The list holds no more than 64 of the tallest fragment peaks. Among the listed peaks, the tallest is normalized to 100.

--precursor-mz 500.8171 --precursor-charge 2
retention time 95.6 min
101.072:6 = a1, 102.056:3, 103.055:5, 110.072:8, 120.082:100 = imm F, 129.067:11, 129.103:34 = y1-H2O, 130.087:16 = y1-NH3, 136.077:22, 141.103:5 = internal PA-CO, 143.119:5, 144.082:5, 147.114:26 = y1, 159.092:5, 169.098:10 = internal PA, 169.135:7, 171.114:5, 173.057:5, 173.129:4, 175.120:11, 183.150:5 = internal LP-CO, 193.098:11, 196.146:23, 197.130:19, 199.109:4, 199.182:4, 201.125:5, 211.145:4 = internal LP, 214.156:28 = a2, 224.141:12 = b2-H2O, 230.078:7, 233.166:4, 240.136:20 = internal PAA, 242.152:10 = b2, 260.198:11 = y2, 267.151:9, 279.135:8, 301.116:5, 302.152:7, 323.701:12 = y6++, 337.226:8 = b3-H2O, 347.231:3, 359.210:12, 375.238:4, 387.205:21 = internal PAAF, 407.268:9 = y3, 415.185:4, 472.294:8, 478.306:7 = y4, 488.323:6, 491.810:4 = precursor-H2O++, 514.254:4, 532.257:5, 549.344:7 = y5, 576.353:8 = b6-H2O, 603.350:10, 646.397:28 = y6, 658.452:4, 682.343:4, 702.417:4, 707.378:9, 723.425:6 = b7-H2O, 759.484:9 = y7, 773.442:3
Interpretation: QILPAAFIK
Probability correct: 0.99
Lower-ranked matches: none in contention
Mods: none; Elemental formula: C49H81N11O11; Intensity explained: 59%; Backbone bonds with an ion: 7 of 8; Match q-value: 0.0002; Protein match: Transcription elongation factor (CAALFM_C101860WA, Q59T94); Location: 218-226; Protein's organism: Candida albicans

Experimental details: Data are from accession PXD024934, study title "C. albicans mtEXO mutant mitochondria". Sample from Candida albicans. Sample details: material: isolated mitochondria; extract: FASP trypsin digest. Protease used: trypsin. The fragmentation method was HCD, and the measurements were made on LTQ Orbitrap Elite.